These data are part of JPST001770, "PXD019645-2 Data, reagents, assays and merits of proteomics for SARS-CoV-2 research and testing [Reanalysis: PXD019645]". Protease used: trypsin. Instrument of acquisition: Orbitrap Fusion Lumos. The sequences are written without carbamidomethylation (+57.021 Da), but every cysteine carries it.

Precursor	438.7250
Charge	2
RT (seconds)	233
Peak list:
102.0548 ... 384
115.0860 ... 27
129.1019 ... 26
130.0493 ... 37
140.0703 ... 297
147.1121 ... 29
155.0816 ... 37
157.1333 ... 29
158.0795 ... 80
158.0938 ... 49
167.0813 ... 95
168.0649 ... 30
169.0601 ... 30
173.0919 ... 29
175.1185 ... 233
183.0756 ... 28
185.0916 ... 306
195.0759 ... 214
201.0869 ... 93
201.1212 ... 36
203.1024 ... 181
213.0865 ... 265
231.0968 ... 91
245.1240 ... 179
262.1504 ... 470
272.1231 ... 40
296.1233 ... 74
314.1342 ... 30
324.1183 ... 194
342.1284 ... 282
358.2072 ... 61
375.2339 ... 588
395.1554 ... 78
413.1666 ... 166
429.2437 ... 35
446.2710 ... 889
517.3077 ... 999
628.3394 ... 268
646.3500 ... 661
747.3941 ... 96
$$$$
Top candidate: ETEAALSR (very high, 99%)
Mods: none
Monoisotopic mass: 875.4349 Da
Precursor error: +0.7 ppm
Stretches of unproven order: none
Annotated peaks: 517.3077 y(5); 446.2710 y(4); 646.3500 y(6); 375.2339 y(3); 262.1504 y(2); 102.0548 a(1); 342.1284 b(3)-H2O; 628.3394 y(6)-H2O; 213.0865 b(2)-H2O; 175.1185 y(1); 203.1024 a(2); 245.1240 y(2)-NH3; 413.1666 b(4)-H2O; 747.3941 y(7); 201.0869 internal EA; 231.0968 b(2); 358.2072 y(3)-NH3; 158.0938 y(1)-NH3; 272.1231 internal EAA; 201.1212 internal LS; 429.2437 y(4)-NH3; 173.0919 internal EA-CO; 183.0756 internal EA-H2O